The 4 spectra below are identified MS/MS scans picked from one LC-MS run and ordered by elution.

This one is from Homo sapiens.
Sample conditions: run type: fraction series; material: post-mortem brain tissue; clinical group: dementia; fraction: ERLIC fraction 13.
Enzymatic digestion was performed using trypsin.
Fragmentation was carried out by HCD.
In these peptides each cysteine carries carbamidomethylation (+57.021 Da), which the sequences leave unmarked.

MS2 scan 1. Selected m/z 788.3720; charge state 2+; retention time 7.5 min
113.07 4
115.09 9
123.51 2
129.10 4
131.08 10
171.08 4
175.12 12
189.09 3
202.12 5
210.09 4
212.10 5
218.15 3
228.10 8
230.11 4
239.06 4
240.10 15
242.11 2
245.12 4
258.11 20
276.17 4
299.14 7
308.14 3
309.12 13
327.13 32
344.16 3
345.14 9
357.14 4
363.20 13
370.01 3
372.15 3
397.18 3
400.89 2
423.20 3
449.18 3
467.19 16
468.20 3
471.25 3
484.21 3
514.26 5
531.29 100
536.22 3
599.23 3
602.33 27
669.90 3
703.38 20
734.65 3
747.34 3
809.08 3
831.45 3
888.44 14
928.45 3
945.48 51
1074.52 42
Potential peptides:
1. (carb)-GGTSREGGQTAPASTR, highly likely, 90%
Fragment matches: 531.29 -> y5 | 945.48 -> y10 | 1074.52 -> y11 | 602.33 -> y6 | 703.38 -> y7 | 888.44 -> y9 | 363.20 -> y3 | 175.12 -> y1 | 212.10 -> int QT-H2O | 202.12 -> int QT-CO | 514.26 -> y5-NH3 | 230.11 -> int QT | 276.17 -> y2 | 171.08 -> int TS-H2O | 928.45 -> y10-NH3 | 344.16 -> int GGQT | 372.15 -> int EGGQ | 189.09 -> int TS

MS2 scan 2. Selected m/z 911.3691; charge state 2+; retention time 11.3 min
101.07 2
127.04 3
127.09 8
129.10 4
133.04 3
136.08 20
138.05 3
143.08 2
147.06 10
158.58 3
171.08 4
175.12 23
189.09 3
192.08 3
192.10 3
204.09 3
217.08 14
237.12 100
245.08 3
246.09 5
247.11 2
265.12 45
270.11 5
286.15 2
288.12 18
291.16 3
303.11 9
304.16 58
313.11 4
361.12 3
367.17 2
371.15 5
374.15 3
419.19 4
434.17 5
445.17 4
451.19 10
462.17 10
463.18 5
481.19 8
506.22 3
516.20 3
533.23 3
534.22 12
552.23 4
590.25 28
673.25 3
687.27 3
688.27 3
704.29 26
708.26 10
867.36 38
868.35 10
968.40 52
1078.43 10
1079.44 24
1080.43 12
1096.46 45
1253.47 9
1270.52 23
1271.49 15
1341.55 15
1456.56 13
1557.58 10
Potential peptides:
1. (carb)-TYTDAMQTYNGNDER, almost certain, 99%
Fragment matches: 237.12 -> int YT-CO | 304.16 -> y2 | 968.40 -> y8 | 1096.46 -> y9 | 265.12 -> int YT | 867.36 -> y7 | 590.25 -> y5 | 704.29 -> y6 | 1079.44 -> y9-NH3 | 175.12 -> y1 | 136.08 -> immonium Y | 288.12 -> int TDA | 1271.49 -> b11-H2O | 217.08 -> int TD | 708.26 -> b6-H2O | 270.11 -> int TDA-H2O | 419.19 -> y3 | 245.08 -> int DE | 687.27 -> y6-NH3 | 533.23 -> y4 | 189.09 -> int TD-CO | 516.20 -> y4-NH3 | 101.07 -> immonium Q | 286.15 -> y2-H2O | 247.11 -> int YT-H2O

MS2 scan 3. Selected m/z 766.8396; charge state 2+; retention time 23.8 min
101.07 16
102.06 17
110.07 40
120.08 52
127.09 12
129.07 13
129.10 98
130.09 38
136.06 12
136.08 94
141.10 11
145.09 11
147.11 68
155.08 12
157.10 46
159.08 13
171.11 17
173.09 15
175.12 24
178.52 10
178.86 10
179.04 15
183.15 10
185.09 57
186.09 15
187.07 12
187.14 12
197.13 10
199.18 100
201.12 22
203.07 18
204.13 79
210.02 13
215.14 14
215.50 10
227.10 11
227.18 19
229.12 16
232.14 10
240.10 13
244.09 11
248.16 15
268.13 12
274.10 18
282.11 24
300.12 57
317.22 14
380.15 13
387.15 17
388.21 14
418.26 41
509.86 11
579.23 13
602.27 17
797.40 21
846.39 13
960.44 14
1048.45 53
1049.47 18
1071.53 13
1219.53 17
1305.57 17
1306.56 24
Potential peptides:
1. (ac)-SPSDSGYSYETIGK, almost certain, 99%
Fragment matches: 129.10 -> y1-H2O | 136.08 -> immonium Y | 204.13 -> y2 | 147.11 -> y1 | 300.12 -> int PSD | 418.26 -> y4 | 130.09 -> y1-NH3 | 282.11 -> int PSD-H2O | 1306.56 -> y12 | 797.40 -> y7 | 1219.53 -> y11 | 102.06 -> a1 | 387.15 -> int PSDS | 317.22 -> y3 | 227.10 -> b2

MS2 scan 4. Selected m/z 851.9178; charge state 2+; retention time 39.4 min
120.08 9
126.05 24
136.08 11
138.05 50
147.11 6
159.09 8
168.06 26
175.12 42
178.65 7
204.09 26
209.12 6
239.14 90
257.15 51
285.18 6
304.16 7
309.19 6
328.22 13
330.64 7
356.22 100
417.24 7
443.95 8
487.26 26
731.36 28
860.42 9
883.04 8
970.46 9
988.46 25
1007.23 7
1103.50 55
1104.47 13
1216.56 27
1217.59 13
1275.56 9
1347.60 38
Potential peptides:
1. (ac)-TLVMLDEQGEQLER, almost certain, 99%
Fragment matches: 356.22 -> b3 | 239.14 -> b2-H2O | 1103.50 -> y9 | 257.15 -> b2 | 175.12 -> y1 | 1347.60 -> y11 | 731.36 -> y6 | 1216.56 -> y10 | 487.26 -> b4 | 988.46 -> y8 | 328.22 -> a3 | 970.46 -> y8-H2O | 304.16 -> y2 | 417.24 -> y3